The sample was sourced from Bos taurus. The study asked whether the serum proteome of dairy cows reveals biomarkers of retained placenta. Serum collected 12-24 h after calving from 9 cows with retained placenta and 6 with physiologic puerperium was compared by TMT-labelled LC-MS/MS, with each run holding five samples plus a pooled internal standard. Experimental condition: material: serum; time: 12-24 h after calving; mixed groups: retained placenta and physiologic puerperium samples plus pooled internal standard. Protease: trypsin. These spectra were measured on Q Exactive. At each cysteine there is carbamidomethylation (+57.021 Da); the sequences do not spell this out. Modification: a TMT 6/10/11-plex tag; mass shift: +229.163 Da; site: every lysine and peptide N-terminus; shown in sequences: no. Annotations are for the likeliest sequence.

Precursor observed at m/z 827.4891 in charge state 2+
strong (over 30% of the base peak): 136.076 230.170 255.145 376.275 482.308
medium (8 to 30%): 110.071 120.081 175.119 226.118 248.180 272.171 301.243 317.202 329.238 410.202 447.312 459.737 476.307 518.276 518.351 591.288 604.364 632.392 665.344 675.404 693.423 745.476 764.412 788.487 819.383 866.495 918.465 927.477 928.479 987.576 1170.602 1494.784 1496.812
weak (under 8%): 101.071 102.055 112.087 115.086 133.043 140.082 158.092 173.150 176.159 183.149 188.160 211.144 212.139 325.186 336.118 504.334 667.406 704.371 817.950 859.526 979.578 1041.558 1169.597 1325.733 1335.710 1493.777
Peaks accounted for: 101.071 (imm Q), 120.081 (imm F), 136.076 (imm Y), 230.170 (intact tag), 301.243 (a1), 329.238 (b1), 376.275 (y1), 476.307 (b2), 504.334 (y2), 604.364 (b3), 667.406 (y3), 675.404 (b4), 788.487 (b5), 859.526 (b6), 866.495 (y5), 979.578 (y6), 987.576 (b7), 1325.733 (y9)
Leading candidate: VFQALAQYQK
Estimated probability: 0.99
Elemental formula: C72[13C]8H126N16[15N]2O19
Matched intensity: 39%
Backbone bonds with an ion: 9 of 9
Order not shown by the fragments: none